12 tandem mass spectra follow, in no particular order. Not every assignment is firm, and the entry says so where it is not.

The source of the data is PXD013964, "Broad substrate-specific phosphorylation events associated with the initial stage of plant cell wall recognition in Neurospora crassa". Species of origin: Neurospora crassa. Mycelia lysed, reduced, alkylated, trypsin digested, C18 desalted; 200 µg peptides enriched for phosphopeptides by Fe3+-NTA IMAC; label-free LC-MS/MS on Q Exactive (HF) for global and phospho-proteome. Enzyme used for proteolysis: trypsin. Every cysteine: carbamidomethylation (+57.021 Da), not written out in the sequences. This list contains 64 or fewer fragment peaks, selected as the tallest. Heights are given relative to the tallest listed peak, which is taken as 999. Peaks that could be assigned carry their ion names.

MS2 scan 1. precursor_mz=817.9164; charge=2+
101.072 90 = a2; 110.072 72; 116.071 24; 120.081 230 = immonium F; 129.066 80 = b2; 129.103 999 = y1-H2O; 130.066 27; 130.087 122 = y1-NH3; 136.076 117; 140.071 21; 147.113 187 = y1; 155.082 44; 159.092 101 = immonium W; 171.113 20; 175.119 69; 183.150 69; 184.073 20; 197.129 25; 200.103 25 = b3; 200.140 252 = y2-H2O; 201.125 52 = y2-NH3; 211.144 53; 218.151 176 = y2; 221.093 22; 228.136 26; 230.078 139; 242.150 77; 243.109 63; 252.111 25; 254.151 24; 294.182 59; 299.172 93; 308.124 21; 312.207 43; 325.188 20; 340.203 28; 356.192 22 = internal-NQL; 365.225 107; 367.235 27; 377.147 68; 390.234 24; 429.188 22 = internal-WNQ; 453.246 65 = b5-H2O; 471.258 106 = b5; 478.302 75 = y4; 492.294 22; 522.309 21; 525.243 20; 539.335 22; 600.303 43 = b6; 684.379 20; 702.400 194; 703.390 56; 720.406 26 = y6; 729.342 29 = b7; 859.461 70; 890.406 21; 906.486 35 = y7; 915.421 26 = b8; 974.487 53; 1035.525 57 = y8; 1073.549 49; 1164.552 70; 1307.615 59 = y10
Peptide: GAAKE[Methyl]EEWNQLFAK (85%)
Chemical formula: C74H111N19O23

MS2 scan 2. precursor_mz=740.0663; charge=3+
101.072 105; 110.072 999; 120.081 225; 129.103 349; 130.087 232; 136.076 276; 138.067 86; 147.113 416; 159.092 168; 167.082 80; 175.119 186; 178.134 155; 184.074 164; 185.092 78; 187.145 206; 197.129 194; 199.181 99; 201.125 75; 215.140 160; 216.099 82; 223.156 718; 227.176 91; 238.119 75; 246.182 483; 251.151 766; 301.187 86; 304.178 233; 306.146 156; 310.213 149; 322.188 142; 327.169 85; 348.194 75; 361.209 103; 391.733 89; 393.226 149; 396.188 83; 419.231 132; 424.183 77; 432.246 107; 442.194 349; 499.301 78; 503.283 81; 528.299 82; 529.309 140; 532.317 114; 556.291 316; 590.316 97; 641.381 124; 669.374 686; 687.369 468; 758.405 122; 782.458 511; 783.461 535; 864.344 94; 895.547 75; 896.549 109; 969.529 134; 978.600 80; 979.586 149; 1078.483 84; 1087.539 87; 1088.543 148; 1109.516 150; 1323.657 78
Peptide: unidentified

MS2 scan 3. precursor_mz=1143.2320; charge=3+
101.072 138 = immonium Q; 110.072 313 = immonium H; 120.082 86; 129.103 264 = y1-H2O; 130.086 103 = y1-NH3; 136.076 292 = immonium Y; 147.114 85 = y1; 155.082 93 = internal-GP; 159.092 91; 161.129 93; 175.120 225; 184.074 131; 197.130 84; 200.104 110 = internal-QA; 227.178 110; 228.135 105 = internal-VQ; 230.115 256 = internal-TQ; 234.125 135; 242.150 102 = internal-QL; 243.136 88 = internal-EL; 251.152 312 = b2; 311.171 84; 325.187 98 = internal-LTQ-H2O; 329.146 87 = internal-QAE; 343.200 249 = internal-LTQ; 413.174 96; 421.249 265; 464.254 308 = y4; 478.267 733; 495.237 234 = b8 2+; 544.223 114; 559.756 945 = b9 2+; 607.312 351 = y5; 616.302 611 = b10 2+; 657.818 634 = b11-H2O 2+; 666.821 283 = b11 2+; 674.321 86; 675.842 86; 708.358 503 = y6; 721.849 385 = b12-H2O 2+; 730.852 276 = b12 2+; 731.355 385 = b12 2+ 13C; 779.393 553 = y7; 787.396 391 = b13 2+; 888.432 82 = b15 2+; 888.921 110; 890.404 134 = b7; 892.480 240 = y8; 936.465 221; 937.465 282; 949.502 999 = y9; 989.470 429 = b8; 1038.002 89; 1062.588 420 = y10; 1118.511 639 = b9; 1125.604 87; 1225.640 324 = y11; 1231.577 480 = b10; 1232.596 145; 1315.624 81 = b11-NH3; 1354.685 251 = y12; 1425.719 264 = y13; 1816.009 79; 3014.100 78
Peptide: LHLDHCNVELTQLSDVQAEYLGLATE[Methyl]GPYK (25%)

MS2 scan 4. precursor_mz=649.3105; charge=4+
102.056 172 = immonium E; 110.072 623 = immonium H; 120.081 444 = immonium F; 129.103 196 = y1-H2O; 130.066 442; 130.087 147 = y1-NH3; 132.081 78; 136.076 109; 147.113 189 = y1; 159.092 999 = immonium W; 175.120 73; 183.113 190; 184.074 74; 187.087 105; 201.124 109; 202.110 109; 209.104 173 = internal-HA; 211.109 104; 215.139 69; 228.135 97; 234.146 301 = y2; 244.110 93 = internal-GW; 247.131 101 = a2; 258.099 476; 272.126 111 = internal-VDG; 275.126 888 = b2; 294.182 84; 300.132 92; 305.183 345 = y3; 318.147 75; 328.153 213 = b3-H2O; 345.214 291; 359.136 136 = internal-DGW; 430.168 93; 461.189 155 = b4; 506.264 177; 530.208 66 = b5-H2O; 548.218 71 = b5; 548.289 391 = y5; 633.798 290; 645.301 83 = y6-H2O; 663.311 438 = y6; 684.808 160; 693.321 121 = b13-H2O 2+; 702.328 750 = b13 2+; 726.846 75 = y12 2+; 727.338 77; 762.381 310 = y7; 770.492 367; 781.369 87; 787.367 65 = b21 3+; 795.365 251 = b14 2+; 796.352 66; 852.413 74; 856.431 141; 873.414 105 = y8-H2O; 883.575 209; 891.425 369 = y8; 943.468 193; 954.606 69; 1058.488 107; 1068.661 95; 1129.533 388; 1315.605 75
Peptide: HHADSPGSVRPFDWLEVDGWASK selected as M+1 (99%)
Chemical formula: C117H165N33O35

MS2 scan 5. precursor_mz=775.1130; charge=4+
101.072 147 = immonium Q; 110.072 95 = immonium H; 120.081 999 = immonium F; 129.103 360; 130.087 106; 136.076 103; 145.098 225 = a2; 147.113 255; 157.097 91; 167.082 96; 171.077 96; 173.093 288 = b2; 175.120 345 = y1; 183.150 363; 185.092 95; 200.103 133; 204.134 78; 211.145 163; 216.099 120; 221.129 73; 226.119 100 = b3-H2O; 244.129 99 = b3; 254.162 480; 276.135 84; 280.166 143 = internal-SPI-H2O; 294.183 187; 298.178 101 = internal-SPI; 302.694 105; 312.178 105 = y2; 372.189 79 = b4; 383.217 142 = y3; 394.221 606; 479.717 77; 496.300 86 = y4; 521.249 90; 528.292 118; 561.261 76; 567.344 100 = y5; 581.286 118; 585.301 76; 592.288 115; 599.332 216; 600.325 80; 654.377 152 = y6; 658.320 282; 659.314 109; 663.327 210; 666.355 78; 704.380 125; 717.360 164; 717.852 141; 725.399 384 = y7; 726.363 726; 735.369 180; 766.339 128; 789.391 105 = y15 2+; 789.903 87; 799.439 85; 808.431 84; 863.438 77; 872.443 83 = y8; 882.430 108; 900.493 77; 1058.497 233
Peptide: TAAQFSVS[Phospho]PSTFQSPISSSSFM[Oxidation]ASALAHR selected as M+1 (40%) / TAAQFSVSPSTFQS[Phospho]PISSSSFM[Oxidation]ASALAHR selected as M+1 (25%) / TAAQFS[Phospho]VSPSTFQSPISSSSFM[Oxidation]ASALAHR selected as M+1 (15%) / TAAQFSVSPS[Phospho]TFQSPISSSSFM[Oxidation]ASALAHR selected as M+1 (5%)
Positional isomers that this scan does not fully resolve.

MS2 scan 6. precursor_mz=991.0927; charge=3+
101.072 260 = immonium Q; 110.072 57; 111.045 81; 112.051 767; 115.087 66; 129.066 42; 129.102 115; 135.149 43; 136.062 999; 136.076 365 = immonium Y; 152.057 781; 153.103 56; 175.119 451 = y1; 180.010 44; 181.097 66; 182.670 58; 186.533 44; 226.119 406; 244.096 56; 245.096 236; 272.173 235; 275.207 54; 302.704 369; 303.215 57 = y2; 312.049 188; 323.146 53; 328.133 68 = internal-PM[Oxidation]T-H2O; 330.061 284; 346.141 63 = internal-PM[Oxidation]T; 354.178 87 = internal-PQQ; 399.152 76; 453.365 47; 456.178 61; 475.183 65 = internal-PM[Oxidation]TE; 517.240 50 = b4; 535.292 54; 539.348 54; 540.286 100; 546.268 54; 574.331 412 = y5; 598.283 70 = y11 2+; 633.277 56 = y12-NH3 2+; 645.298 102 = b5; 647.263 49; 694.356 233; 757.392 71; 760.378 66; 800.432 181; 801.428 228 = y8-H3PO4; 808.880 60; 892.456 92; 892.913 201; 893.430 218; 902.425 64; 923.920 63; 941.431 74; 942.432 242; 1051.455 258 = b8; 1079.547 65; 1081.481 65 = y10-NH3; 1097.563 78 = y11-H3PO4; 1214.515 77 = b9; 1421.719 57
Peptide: YPQQQYQDYPM[Oxidation]TESPQAGTS[Phospho]PSSKR selected as M+1 (80%) / YPQQQYQDYPM[Oxidation]TESPQAGT[Phospho]SPSSKR selected as M+1 (5%)
Positional isomers that this scan does not fully resolve.

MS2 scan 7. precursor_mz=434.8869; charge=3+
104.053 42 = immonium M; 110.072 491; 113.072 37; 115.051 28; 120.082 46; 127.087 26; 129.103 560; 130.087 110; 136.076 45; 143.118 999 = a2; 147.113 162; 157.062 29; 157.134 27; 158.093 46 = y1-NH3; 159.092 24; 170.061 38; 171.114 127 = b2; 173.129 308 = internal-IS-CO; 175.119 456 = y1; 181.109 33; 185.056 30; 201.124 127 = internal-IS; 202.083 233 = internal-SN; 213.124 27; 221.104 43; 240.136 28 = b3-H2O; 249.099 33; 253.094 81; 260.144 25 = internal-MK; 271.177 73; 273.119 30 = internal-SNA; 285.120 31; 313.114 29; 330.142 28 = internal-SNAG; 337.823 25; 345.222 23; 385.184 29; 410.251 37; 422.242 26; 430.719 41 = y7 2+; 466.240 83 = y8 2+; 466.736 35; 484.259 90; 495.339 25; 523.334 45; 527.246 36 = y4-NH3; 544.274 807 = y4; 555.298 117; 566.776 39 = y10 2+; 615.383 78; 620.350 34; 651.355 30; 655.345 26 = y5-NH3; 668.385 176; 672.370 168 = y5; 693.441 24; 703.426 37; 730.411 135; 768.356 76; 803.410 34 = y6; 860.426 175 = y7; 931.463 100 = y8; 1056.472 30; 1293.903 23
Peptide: GISNAGMKPE[Methyl]ER (45%) / GISNAGMKPEE[Methyl]R (45%)
Positional isomers that this scan does not fully resolve.

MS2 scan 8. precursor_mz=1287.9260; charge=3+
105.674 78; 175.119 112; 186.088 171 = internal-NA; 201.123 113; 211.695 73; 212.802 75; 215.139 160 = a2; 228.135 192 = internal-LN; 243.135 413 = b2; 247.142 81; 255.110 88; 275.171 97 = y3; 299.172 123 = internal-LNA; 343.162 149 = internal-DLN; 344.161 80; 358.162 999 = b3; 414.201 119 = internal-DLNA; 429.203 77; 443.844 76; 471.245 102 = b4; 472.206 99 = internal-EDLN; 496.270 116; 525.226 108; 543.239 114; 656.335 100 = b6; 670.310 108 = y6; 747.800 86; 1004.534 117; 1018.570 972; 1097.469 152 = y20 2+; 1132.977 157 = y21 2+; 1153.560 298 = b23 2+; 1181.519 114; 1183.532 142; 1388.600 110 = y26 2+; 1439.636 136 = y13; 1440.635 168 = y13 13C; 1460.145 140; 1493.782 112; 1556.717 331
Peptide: IEDLNASAQAAAAQQLASQSAEHDHAGHTHEHEEAGK selected as M+2 (60%) / IEDLNASAQAAAAQ[Deamidated]QLASQSAEHDHAGHTHEHEEAGK selected as M+1 (15%) / IEDLNASAQAAAAQQ[Deamidated]LASQSAEHDHAGHTHEHEEAGK selected as M+1 (15%)
The 1 Da shift has two readings: isotope or deamidation.

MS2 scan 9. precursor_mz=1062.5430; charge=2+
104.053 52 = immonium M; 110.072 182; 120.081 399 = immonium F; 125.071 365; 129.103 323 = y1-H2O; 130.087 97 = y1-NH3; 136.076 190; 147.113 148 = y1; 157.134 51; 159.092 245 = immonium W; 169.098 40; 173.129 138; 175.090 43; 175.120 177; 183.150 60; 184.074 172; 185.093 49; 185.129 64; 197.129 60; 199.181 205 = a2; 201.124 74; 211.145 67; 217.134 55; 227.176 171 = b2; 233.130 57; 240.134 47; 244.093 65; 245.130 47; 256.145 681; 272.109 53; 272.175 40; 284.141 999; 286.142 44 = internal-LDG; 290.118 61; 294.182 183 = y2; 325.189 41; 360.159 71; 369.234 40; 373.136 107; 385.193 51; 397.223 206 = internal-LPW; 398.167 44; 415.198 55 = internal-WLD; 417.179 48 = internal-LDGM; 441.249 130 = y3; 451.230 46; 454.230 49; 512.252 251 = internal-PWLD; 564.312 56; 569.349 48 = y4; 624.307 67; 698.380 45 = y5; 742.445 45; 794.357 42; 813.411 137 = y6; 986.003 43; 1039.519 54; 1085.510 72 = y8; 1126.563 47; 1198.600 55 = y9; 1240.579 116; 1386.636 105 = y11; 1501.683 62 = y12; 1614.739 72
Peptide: LLPWLDGMLE[Methyl]EDEKFFK (45%) / LLPWLDGMLEE[Methyl]DEKFFK (45%)
Positional isomers that this scan does not fully resolve.

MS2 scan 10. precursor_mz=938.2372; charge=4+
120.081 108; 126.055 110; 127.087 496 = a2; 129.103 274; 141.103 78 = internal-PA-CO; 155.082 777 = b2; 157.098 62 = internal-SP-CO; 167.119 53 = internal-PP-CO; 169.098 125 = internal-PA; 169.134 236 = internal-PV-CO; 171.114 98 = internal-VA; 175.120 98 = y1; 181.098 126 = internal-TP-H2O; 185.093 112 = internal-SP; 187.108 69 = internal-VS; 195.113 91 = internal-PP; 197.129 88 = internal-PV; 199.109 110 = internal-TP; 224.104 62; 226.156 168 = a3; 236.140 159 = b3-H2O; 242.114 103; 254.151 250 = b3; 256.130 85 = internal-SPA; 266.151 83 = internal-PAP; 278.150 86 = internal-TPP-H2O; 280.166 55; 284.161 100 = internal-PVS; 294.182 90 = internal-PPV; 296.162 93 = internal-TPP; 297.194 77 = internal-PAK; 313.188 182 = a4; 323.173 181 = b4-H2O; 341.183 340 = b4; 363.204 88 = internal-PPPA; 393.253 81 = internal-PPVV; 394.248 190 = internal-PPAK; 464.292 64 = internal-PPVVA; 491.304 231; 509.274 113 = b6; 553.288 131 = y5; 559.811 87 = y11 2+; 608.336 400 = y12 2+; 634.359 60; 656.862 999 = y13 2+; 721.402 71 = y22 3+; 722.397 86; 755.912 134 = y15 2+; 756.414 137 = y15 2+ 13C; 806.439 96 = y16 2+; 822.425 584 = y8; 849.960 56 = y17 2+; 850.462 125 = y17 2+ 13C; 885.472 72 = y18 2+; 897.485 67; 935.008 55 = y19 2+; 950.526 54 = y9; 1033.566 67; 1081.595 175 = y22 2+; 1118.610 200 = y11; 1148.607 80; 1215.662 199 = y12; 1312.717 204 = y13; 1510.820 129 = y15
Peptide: GPVSPAPS[Phospho]IQQQSKTPPVVASTPTPPPAKPTAPSHGR selected as M+2 (40%) / GPVSPAPSIQQQSKT[Phospho]PPVVASTPTPPPAKPTAPSHGR selected as M+2 (30%) / GPVSPAPSIQQQS[Phospho]KTPPVVASTPTPPPAKPTAPSHGR selected as M+2 (15%)
Positional isomers that this scan does not fully resolve.

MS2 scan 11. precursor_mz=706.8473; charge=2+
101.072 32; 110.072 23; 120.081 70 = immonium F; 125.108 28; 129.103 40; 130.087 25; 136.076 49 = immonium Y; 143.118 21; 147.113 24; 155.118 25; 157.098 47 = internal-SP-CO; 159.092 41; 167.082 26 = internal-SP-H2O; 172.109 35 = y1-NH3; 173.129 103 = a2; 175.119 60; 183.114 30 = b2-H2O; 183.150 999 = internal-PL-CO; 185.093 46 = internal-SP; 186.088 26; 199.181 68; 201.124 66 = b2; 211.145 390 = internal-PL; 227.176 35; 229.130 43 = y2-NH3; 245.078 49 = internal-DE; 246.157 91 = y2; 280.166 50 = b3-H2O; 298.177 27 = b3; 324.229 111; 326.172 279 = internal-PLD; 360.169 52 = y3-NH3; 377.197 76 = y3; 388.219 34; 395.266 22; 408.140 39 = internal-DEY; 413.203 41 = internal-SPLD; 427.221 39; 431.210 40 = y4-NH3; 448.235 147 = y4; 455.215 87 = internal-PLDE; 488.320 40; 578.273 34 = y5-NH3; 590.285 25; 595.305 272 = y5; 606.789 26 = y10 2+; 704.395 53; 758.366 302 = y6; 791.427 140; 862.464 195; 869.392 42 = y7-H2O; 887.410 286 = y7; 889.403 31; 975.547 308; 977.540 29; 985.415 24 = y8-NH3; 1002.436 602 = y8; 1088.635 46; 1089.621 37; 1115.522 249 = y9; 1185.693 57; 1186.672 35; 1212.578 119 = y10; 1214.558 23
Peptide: LSPLDEYFAMGR[Methyl] (80%)

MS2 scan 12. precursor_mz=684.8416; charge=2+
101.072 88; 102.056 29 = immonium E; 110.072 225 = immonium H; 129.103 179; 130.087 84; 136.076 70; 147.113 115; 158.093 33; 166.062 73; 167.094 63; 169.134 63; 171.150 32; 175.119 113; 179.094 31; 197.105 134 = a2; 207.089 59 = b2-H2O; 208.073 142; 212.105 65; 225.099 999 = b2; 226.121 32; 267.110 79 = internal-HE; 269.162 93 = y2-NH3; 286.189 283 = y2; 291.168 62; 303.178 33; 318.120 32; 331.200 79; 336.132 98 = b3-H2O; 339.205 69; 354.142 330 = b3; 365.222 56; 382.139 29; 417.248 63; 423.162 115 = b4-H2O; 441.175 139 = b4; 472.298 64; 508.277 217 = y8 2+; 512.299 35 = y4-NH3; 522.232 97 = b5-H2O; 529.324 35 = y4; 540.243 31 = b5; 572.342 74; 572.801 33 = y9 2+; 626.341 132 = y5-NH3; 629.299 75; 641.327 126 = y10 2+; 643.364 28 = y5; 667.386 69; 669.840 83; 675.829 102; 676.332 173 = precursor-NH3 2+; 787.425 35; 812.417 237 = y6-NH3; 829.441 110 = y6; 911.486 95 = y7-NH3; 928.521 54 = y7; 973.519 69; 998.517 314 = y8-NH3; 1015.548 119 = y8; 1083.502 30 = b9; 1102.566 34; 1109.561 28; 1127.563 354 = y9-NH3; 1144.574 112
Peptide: SHESVWNSRPR[Methyl] (40%) / SHESVWNSR[Methyl]PR (5%)
Positional isomers that this scan does not fully resolve.